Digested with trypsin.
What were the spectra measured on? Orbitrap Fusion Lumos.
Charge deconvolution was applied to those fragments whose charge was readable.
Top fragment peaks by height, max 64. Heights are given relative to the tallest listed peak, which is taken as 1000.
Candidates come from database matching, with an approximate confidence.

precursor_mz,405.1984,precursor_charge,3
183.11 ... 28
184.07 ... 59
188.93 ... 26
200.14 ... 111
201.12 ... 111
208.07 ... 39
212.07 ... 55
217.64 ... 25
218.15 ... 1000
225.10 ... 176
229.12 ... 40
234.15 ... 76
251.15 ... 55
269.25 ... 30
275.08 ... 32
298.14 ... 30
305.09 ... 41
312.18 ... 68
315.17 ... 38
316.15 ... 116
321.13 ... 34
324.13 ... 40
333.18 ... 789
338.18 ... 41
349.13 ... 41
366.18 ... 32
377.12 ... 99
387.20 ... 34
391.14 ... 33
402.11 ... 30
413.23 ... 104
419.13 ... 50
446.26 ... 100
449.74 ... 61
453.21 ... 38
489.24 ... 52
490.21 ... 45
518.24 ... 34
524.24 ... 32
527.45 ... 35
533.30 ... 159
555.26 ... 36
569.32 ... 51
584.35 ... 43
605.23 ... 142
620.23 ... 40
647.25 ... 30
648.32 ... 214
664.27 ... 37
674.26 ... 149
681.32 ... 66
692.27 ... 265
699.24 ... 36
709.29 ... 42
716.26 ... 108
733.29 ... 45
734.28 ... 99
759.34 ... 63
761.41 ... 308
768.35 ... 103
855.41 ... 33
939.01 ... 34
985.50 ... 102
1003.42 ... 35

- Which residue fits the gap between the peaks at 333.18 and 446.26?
  Subtraction gives 113.08, which matches the residue mass of leucine or isoleucine (L/I) (113.08).

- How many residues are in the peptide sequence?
  Residue count: 11.

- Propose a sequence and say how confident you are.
  - NNSHLDSIDAK (0.99)

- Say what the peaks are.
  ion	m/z
y2-H2O	200.14
y2-NH3	201.12
b2-NH3	212.07
y2	218.15
internal-SH	225.10
internal-LD	229.12
internal-HL	251.15
y3-H2O	315.17
y3-NH3	316.15
y3	333.18
internal-SHL	338.18
internal-HLD	366.18
y4	446.26
y8++	449.74
internal-SHLD	453.21
b9-NH3++	490.21
y5	533.30
y6	648.32
b6-NH3	664.27
y7	761.41
y9	985.50

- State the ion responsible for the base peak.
  At m/z 218.15 the ion is y2, which denotes the last 2 residues (AK), charge 1+.

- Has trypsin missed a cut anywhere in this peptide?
  Zero missed sites.

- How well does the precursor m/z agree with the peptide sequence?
  The computed m/z is 405.1984; the error is therefore -0.1 ppm.

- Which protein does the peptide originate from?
  Phenylalanine--tRNA ligase alpha subunit (FRS2, P15625), residues 147 to 157.